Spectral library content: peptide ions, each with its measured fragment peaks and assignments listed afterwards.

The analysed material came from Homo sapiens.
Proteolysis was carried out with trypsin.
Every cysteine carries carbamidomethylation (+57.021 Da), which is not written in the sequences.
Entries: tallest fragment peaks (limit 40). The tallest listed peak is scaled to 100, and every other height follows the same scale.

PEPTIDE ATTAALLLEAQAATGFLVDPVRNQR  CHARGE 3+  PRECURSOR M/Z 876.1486
2212.2266; 31.2
2099.1226; 17.2
2098.1475; 47.0 (y(19))
1985.0525; 100.0 (y(18))
1871.9677; 62.0 (y(17))
1751.9388; 30.1
1742.9233; 44.3 (y(16))
1671.8962; 12.4 (y(15))
1543.8380; 10.2 (y(14))
1534.6217; 3.2
1532.6184; 9.5
1384.7184; 2.7 (y(12)-NH3)
1177.6508; 3.5
1141.6240; 15.4 (y(21)(2+))
1106.1229; 15.9 (y(20)(2+))
1041.0767; 2.5 (y(19)-NH3(2+))
927.9937; 2.7
867.4352; 2.5 (y(7)-NH3)
858.4422; 3.8
769.4429; 55.3 (y(6))
752.4221; 5.2 (y(6)-NH3)
736.9070; 4.0 (y(13)(2+))
642.3785; 3.1 (b(7))
624.3721; 2.9 (b(7)-H2O)
529.2982; 7.2 (b(6))
511.2883; 5.5 (b(6)-H2O)
493.2798; 2.7
416.2158; 6.2 (b(5))
398.2041; 3.8 (b(5)-H2O)
385.2245; 6.8 (y(6)(2+))
345.1767; 3.9 (b(4))
339.2056; 3.2
327.1662; 4.7 (b(4)-H2O)
256.1295; 7.6 (b(3)-H2O)
244.1302; 3.3 (internal TAA)
238.1186; 4.1
219.1746; 24.5
215.1384; 3.0
175.1192; 3.9 (y(1))
173.0925; 2.9 (b(2))
Probability: 99%

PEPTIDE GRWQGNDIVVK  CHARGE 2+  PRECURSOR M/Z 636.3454
1413.7603; 4.7
1270.6895; 100.0
1253.6418; 13.6
1126.5721; 8.2
1125.5833; 13.6 (b(10))
1100.5463; 14.3
1097.5985; 10.6
1058.5533; 6.6 (y(9))
1026.5125; 68.2 (b(9))
998.5160; 26.9 (a(9))
971.5098; 4.5
933.4907; 5.0
928.4677; 8.0
927.4425; 54.3 (b(8))
914.4578; 10.8
899.4542; 8.5
882.4254; 4.4
818.4343; 6.8
814.3585; 94.6 (b(7))
759.3618; 18.9
758.4223; 4.1
754.4395; 5.4
726.3755; 8.4
705.3552; 12.9
486.2595; 4.9
464.2228; 4.9 (b(8)(2+))
345.2473; 4.9 (y(3))
343.1636; 4.2 (internal NDI)
251.0694; 5.6
246.1814; 24.1 (y(2))
228.1726; 3.8 (y(2)-H2O)
215.1400; 4.6
187.1442; 7.8
183.1489; 5.5
175.1188; 13.5
173.1281; 5.4
159.0915; 15.2 (Imm-W)
147.1128; 35.9 (y(1))
145.0968; 5.1
143.1180; 6.8
Probability: 99%